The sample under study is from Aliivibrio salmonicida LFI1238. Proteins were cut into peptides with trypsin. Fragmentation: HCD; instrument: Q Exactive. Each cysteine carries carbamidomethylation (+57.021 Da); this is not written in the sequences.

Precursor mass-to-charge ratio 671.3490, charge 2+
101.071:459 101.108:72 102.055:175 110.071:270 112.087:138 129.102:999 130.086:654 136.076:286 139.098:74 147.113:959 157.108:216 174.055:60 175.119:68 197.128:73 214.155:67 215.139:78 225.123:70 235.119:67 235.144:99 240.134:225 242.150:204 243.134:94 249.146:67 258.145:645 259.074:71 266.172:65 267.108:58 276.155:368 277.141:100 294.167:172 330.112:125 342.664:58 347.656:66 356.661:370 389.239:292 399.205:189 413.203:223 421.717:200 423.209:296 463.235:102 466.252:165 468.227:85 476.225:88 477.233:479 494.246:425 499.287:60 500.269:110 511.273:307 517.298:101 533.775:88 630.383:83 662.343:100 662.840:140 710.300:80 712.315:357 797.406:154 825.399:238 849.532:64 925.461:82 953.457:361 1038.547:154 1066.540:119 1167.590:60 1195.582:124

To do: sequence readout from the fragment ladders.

The precursor appears at m/z 671.3490 with charge 2+; its neutral mass is 1340.683 Da.

The y series is read from the C-terminus and starts from water plus a proton (19.018):
y1 147.113: +128.095 = K
y2 276.155: +129.042 = E
y3 389.239: +113.084 = L/I
y4 517.298: +128.059 = Q
y5 630.383: +113.085 = L/I
Subtracting the last y ion from MH+: 711.31 = a gap (residues unknown)

The b-ion series, read from the N-terminus, with a start of 1.007 (one proton):
b2 294.167: +293.160 = maybe H + R; order not shown
b3 423.209: +129.042 = E
b4 494.246: +71.037 = A
b ion 712.315: +218.069 = maybe A + M(+15.99), or M + S; order not shown
b ion 825.399: +113.084 = L/I
b ion 953.457: +128.058 = Q
b ion 1066.540: +113.083 = L/I
b ion 1195.582: +129.042 = E
Gap from the last b ion to MH+ - H2O: 128.10 = K

Partial sequence: (293.160 Da)EA(218.069 Da)LQLEK. Leu and Ile weigh the same, so both are written L.

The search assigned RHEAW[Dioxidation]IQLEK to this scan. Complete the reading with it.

- RH: calculated 293.160, observed 293.160
- W[Dioxidation]: calculated 218.069, observed 218.069
Total: 1340.684 Da calculated, 1340.683 Da from the precursor.

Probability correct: 90%
Marked peaks: 101.071 = immonium Q | 101.108 = immonium K | 102.055 = immonium E | 110.071 = immonium H | 112.087 = immonium R-NH3 | 129.102 = y1-H2O | 130.086 = y1-NH3 | 147.113 = y1 | 214.155 = internal IQ-CO | 215.139 = internal LE-CO | 225.123 = internal LE-H2O | 242.150 = internal IQ | 243.134 = internal LE | 258.145 = y2-H2O | 266.172 = a2 | 267.108 = internal HE | 276.155 = y2 | 277.141 = b2-NH3 | 294.167 = b2 | 347.656 = b5-H2O++ | 356.661 = b5++ | 389.239 = y3 | 413.203 = b6++ | 423.209 = b3 | 466.252 = a4 | 468.227 = b7-H2O++ | 477.233 = b7++ | 494.246 = b4 | 499.287 = y4-H2O | 500.269 = y4-NH3 | 517.298 = y4 | 533.775 = b8++ | 630.383 = y5 | 662.343 = precursor-H2O++ | 662.840 = precursor-NH3++ | 712.315 = b5 | 797.406 = a6 | 825.399 = b6 | 925.461 = a7 | 953.457 = b7 | 1038.547 = a8 | 1066.540 = b8 | 1167.590 = a9 | 1195.582 = b9